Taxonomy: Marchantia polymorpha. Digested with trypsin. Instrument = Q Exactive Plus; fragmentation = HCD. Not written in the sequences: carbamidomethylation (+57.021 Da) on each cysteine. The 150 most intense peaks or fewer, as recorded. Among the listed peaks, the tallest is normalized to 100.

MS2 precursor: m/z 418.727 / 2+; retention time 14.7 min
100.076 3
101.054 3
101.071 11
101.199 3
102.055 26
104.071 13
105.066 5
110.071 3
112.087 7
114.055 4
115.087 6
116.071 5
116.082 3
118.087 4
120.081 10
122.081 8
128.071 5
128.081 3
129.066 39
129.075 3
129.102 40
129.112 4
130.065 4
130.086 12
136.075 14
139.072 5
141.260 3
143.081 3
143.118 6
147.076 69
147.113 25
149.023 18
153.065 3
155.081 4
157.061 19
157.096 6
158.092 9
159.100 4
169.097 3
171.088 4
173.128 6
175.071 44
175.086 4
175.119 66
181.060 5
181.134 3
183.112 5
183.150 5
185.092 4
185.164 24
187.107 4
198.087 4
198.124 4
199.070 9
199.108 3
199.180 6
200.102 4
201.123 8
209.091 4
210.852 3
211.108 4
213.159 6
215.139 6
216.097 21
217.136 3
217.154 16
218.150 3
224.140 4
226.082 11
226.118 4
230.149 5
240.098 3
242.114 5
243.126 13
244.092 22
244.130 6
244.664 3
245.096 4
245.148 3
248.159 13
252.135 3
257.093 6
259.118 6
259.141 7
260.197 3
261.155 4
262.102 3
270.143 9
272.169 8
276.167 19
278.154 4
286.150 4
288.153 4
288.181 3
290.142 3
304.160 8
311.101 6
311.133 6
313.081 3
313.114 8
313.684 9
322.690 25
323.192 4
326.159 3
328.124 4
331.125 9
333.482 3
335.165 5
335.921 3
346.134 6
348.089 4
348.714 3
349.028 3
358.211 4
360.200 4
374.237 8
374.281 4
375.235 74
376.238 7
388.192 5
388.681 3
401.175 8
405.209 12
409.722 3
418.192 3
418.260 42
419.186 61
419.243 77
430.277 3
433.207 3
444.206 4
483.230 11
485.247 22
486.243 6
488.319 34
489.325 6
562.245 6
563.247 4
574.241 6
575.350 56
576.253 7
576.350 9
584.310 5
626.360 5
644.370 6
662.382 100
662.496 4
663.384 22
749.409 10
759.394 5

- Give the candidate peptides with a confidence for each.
  * SSSSIVTR (almost certain, 99%)

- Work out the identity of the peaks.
  112.087 (immonium R-NH3); 129.112 (immonium R); 147.076 (a2); 157.061 (b2-H2O); 158.092 (y1-NH3); 173.128 (SI-CO internal); 175.071 (b2); 175.119 (y1); 183.112 (SI-H2O internal); 185.164 (IV-CO internal); 201.123 (SI internal); 213.159 (IV internal); 244.092 (b3-H2O); 244.664 (y4^2+); 245.096 (b3-H2O isotope); 259.141 (y2-NH3); 262.102 (b3); 270.143 (SSI-H2O internal); 276.167 (y2); 288.153 (SSI internal); 288.181 (y5^2+); 322.690 (y6-H2O^2+); 323.192 (y6-H2O^2+ isotope); 331.125 (b4-H2O); 358.211 (y3-NH3); 375.235 (y3); 376.238 (y3 isotope); 409.722 (precursor-H2O^2+); 444.206 (b5-H2O); 488.319 (y4); 489.325 (y4 isotope); 575.350 (y5); 576.350 (y5 isotope); 644.370 (y6-H2O); 662.382 (y6); 663.384 (y6 isotope); 749.409 (y7)

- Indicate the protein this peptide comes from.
  C-type lectin domain-containing protein (MARPO_3122s0001, A0A2R6VXK9), residues 72 to 79.

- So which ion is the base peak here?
  You are looking at y6 at m/z 662.382, which corresponds to the last 6 residues (SSIVTR), charge 1+.

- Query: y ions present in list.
  y1, y2, y3, y4, y5, y6 and y7.